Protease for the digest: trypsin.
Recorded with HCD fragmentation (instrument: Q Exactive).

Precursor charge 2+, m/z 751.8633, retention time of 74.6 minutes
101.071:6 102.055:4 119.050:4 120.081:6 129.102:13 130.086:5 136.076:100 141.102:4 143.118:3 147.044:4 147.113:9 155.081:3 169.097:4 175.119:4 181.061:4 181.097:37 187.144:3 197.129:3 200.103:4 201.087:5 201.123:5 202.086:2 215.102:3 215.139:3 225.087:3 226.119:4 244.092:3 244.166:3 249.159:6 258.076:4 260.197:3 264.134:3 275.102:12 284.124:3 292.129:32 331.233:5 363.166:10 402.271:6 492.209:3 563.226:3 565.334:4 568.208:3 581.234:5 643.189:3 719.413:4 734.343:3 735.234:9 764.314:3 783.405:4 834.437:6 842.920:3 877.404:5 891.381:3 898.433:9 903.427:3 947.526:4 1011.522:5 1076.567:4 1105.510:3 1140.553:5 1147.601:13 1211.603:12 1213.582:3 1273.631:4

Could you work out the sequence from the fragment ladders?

Precursor: m/z 751.8633; charge: 2+; neutral mass: 1501.712 Da.

y ions read from the C-terminal end; the starting point is water plus a proton (19.018):
y1 147.113: +128.095 = K
y2 260.197: +113.084 = L/I
y3 331.233: +71.036 = A
y4 402.271: +71.038 = A
y5 565.334: +163.063 = Y
y7 783.405: +218.071 = a gap, perhaps A + M(+15.99), or M + S
y8 898.433: +115.028 = D
y9 1011.522: +113.089 = L/I
y10 1140.553: +129.031 = E
y11 1211.603: +71.050 = A
From the end of the y ladder to the whole peptide (MH+): 291.12 = a gap, perhaps Q + Y

From the N-terminus, the b series, with one proton (1.007) as its origin:
b2 292.129: +291.122 = a gap, perhaps Q + Y
b3 363.166: +71.037 = A
b4 492.209: +129.043 = E

The steps fix [291.122]AELD[218.071]YAALK, where a mass stands for residues that they leave open. Each L may be isoleucine.

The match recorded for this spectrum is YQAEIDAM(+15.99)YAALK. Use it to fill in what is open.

- YQ: calculated 291.122, observed 291.122
- AM(+15.99): calculated 218.073, observed 218.071
Total: 1501.712 Da calculated, 1501.712 Da from the precursor.

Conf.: near certain
What each peak is: {"136.076": "imm. Y", "292.129": "b2+", "129.102": "y1-H2O+", "1147.601": "y11-CH4SO+", "275.102": "b2-NH3+", "1211.603": "y11+", "363.166": "b3+", "898.433": "y8+", "147.113": "y1+", "101.071": "imm. Q", "402.271": "y4+", "834.437": "y8-CH4SO+", "1011.522": "y9+", "130.086": "y1-NH3+", "331.233": "y3+", "201.087": "AE internal", "1140.553": "y10+", "783.405": "y7+", "719.413": "y7-CH4SO+", "1076.567": "y10-CH4SO+", "102.055": "imm. E", "565.334": "y5+", "200.103": "QA internal", "260.197": "y2+", "264.134": "a2+", "492.209": "b4+"}